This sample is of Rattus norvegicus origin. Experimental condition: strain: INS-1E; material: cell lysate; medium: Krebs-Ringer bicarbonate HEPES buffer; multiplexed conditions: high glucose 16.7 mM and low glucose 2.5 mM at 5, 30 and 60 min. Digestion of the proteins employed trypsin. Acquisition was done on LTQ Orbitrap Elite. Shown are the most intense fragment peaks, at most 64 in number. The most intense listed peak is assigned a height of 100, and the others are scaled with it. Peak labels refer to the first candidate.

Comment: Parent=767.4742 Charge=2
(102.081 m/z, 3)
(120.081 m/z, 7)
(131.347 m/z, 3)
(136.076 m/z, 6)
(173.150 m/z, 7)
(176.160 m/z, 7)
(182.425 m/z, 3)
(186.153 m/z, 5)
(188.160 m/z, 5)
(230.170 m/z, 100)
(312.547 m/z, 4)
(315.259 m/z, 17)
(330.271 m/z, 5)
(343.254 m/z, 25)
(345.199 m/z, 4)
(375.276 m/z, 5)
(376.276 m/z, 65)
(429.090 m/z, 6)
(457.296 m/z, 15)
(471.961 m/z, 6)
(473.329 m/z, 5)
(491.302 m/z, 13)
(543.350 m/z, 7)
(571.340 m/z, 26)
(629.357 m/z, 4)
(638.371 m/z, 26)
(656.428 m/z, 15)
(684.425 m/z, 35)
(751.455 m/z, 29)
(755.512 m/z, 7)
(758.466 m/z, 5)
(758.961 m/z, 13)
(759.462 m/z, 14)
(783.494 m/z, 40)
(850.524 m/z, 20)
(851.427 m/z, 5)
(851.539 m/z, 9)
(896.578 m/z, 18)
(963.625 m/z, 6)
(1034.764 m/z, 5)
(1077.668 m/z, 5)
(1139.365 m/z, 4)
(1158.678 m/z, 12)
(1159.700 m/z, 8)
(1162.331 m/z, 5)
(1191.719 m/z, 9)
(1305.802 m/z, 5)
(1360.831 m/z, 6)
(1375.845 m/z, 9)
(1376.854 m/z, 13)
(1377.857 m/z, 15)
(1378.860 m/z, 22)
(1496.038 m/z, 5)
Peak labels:
376.276 y1+
491.302 y2+
638.371 y3+
751.455 y4+
850.524 y5+
343.254 b1+
457.296 b2+
571.340 b3+
684.425 b4+
783.494 b5+
896.578 b6+
1158.678 b8+
315.259 a1+
543.350 a3+
656.428 a4+
758.466 parent-H2O++
758.961 parent-NH3++
120.081 F immonium
230.170 intact tag
759.462 parent-NH3++ isotope
Top candidate: (tmt)-LNNLVLFDK(tmt) - 0.99
Precursor mass error: +0.4 ppm
Intensity explained: 70%
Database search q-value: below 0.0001
Neutral mass: 1532.934 Da
Stretches of unproven order: none